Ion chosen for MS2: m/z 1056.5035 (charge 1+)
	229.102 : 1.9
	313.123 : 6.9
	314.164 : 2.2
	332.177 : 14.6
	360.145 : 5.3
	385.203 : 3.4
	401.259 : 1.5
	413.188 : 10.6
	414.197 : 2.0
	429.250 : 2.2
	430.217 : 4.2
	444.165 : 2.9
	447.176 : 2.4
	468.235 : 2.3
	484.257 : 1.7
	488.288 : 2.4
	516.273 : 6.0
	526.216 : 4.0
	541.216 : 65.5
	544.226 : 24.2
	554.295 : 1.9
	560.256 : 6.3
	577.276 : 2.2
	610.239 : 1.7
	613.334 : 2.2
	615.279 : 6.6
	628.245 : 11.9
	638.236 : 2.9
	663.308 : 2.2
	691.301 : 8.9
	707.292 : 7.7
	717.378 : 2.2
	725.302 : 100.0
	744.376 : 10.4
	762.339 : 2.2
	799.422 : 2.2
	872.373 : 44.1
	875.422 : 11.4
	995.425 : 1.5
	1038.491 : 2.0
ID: AIFPSPMMY (high)
PTMs: none
Calculated monoisotopic mass: 1055.4820 Da
Precursor error: +13.5 ppm
Matched intensity: 82%
Bond coverage: 7 of 8
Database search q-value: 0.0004
Protein: Bifunctional 3'-phosphoadenosine 5'-phosphosulfate synthase 1 (PAPSS1, O43252)
Position in protein: 489-497
Observed mass: 1055.496 Da
Order taken from the database: A1-I2
Assignments:
	229.102 : 1.9 (internal-PM)
	313.123 : 6.9 (y2)
	314.164 : 2.2 (?)
	332.177 : 14.6 (?)
	360.145 : 5.3 (internal-PMM)
	385.203 : 3.4 (?)
	401.259 : 1.5 (a4)
	413.188 : 10.6 (internal-PSPM)
	414.197 : 2.0 (internal-PSPM 13C)
	429.250 : 2.2 (b4)
	430.217 : 4.2 (?)
	444.165 : 2.9 (y3)
	447.176 : 2.4 (internal-SPMM)
	468.235 : 2.3 (?)
	484.257 : 1.7 (?)
	488.288 : 2.4 (a5)
	516.273 : 6.0 (b5)
	526.216 : 4.0 (?)
	541.216 : 65.5 (y4)
	544.226 : 24.2 (internal-PSPMM)
	554.295 : 1.9 (?)
	560.256 : 6.3 (?)
	577.276 : 2.2 (?)
	610.239 : 1.7 (y5-H2O)
	613.334 : 2.2 (b6)
	615.279 : 6.6 (?)
	628.245 : 11.9 (y5)
	638.236 : 2.9 (?)
	663.308 : 2.2 (?)
	691.301 : 8.9 (?)
	707.292 : 7.7 (y6-H2O)
	717.378 : 2.2 (?)
	725.302 : 100.0 (y6)
	744.376 : 10.4 (b7)
	762.339 : 2.2 (?)
	799.422 : 2.2 (?)
	872.373 : 44.1 (y7)
	875.422 : 11.4 (b8)
	995.425 : 1.5 (?)
	1038.491 : 2.0 (parent-H2O)

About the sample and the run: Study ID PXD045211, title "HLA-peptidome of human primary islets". The sample originates from Homo sapiens. The sample: material: pancreatic islets; clinical group: non-diabetic donor; treatment: none (untreated); extract: HLA class I-bound peptides (W6/32 immunoprecipitation). Digestion: none; peptides measured without protease treatment. Instrument used: timsTOF SCP.